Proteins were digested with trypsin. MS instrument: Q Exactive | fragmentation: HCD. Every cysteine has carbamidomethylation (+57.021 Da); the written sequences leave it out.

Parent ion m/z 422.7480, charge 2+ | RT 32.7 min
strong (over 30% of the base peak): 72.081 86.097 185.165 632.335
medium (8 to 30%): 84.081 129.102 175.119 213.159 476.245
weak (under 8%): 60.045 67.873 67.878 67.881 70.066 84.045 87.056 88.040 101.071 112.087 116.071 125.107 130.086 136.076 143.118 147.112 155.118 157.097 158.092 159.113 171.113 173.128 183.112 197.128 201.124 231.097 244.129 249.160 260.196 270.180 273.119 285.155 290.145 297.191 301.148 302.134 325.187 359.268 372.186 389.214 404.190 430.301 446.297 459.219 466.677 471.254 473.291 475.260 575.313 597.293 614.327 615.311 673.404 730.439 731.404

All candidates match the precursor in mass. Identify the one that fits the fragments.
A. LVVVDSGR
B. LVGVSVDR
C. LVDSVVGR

Answer: B
Looking at matched b and y ions, we get 4 for A, 9 for B and 4 for C.

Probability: 99%
Identified fragments:
- 60.045: immonium S
- 72.081: immonium V
- 86.097: immonium L/I
- 88.040: immonium D
- 112.087: immonium R-NH3
- 129.102: internal VG-CO
- 157.097: internal VG
- 158.092: y1-NH3
- 175.119: y1
- 185.165: a2
- 213.159: b2
- 244.129: internal GVS
- 270.180: b3
- 273.119: y2-NH3
- 290.145: y2
- 302.134: internal SVD
- 372.186: y3-NH3
- 389.214: y3
- 459.219: y4-NH3
- 476.245: y4
- 575.313: y5
- 614.327: y6-H2O
- 615.311: y6-NH3
- 632.335: y6
- 731.404: y7